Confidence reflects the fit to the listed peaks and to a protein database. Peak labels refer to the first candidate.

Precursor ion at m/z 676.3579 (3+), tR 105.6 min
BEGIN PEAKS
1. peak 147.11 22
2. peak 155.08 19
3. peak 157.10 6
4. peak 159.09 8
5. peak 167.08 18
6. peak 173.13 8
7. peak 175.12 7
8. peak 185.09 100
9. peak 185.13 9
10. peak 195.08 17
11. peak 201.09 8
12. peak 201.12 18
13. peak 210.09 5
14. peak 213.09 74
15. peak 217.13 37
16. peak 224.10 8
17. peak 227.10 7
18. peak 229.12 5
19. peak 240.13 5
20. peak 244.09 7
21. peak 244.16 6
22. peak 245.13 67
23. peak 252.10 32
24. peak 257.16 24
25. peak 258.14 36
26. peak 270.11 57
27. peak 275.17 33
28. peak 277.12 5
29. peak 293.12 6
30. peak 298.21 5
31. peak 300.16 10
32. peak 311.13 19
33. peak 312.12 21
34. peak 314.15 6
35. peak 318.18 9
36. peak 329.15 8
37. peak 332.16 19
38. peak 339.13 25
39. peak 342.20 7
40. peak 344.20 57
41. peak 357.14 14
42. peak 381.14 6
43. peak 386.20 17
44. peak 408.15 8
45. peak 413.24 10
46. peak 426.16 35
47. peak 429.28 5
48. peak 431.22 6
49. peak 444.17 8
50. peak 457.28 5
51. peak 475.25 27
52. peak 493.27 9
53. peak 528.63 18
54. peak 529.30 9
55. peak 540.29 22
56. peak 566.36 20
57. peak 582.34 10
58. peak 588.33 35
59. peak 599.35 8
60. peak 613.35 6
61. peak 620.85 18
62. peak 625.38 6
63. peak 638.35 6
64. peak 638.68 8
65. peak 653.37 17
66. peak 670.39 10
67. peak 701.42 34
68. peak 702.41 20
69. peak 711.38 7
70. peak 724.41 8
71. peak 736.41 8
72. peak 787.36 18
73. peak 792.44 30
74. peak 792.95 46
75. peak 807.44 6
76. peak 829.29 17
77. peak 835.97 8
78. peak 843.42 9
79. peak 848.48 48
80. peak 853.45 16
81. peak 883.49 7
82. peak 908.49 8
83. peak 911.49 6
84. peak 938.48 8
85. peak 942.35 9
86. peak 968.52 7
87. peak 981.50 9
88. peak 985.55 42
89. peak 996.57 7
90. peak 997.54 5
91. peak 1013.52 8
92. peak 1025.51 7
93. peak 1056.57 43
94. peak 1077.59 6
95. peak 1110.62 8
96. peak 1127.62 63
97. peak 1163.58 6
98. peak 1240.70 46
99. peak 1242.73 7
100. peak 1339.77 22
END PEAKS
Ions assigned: 147.11 -> y1, 155.08 -> int PG, 185.09 -> a2, 185.13 -> int IA, 195.08 -> b2-H2O, 201.09 -> int AE, 213.09 -> b2, 217.13 -> int PF-CO, 245.13 -> int PF, 252.10 -> b3-H2O, 257.16 -> y2-H2O, 258.14 -> y2-NH3, 270.11 -> b3, 275.17 -> y2, 298.21 -> int LLA, 314.15 -> int SPF-H2O, 329.15 -> a4, 332.16 -> int SPF, 339.13 -> b4-H2O, 342.20 -> y6-H2O 2+, 344.20 -> int PFV, 357.14 -> b4, 386.20 -> y3-H2O, 426.16 -> b5-H2O, 444.17 -> b5, 457.28 -> int PFVI, 475.25 -> y4, 493.27 -> y8 2+, 588.33 -> y5, 599.35 -> int PFVIAA, 620.85 -> y11 2+, 670.39 -> y12 2+, 701.42 -> y6, 787.36 -> b8, 792.44 -> y14 2+, 792.95 -> y14 2+ 13C, 835.97 -> y15 2+, 848.48 -> y7, 968.52 -> y8-NH3, 985.55 -> y8, 1056.57 -> y9, 1127.62 -> y10, 1240.70 -> y11, 1339.77 -> y12
ID: DPGSSPFVIAAHFLLAEQK [99%]
Monoisotopic mass: 2026.0524 Da; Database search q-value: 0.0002; Observed mass: 2026.052 Da; Residues the ladder does not order: D1-P2, P6-F7, A16-E17

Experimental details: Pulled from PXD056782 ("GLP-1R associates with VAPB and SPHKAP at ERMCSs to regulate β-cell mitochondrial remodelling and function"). This one is from Rattus norvegicus. The digest was prepared with trypsin. Instrument: Q Exactive (fragmentation by HCD).